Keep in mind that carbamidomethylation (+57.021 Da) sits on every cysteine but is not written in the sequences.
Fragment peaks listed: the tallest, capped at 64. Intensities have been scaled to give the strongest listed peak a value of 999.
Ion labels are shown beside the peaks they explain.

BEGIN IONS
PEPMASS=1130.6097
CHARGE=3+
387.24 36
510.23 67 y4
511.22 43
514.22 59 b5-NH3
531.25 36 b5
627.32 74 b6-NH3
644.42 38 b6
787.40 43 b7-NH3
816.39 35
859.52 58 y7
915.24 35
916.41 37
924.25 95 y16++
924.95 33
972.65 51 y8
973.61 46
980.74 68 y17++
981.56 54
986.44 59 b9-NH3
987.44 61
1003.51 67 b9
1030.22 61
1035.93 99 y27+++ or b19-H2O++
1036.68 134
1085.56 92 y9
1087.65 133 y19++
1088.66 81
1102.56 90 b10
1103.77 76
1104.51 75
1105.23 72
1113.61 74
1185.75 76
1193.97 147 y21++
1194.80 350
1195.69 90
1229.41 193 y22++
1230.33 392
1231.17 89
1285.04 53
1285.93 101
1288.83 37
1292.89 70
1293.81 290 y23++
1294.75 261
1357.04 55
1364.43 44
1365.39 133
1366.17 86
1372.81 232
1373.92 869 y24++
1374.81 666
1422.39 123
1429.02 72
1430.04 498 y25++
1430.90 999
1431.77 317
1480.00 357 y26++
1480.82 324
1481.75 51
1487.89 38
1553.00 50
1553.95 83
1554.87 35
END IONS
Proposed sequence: GNLFVLCQAVNTLLSLEESSELLHLVPVER(+10.01) - 99%
PTMs: a heavy SILAC label on R30 | Share of listed intensity explained: 38% | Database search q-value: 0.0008 | From protein: Small subunit processome component 20 homolog (UTP20, O75691) | Order taken from the database: G1-F4, T12-L13, S15-E21, H24-V26, P27-R30

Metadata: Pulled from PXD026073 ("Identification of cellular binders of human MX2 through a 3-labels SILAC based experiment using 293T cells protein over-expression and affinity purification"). Species: Homo sapiens. The sample: strain: 293T; material: cell lysate; extract: streptavidin affinity purification. Peptides were produced with trypsin as the protease. The measurements were made on LTQ Orbitrap Velos. Expect fragment mass errors of up to 0.5 m/z.